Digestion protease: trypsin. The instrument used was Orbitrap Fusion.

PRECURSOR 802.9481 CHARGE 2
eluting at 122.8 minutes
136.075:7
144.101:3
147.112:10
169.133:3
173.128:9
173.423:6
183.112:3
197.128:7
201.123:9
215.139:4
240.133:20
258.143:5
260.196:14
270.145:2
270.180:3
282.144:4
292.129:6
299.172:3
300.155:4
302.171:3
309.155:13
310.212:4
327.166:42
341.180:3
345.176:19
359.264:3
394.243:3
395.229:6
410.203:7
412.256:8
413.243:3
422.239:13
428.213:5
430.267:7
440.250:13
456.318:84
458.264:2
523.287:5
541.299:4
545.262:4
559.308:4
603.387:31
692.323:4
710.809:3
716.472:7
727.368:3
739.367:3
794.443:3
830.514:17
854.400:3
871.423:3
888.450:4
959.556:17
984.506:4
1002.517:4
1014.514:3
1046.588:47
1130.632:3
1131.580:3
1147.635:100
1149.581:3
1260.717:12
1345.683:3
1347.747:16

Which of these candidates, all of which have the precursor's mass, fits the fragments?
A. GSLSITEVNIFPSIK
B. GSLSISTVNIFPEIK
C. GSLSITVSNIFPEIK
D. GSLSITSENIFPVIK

Chosen: D (GSLSITSENIFPVIK).

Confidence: 99%
Fragment matches: y1 = 147.112, internal-PV-28 = 169.133, internal-SL-28 = 173.128, internal-SL-18 = 183.112, internal-PV = 197.128, internal-SL = 201.123, internal-IT = 215.139, b3-18 = 240.133, b3 = 258.143, y2 = 260.196, internal-SIT = 302.171, internal-PVI = 310.212, b4-18 = 327.166, b4 = 345.176, y3 = 359.264, a5 = 430.267, b5-18 = 440.250, y4 = 456.318, b5 = 458.264, b6-18 = 541.299, b6 = 559.308, y5 = 603.387, y6 = 716.472, p-17^2 = 794.443, y7 = 830.514, b9-18 = 871.423, y8 = 959.556, b10-18 = 984.506, b10 = 1002.517, y9 = 1046.588, b11-18 = 1131.580, y10 = 1147.635, b11 = 1149.581, y11 = 1260.717, b13 = 1345.683, y12 = 1347.747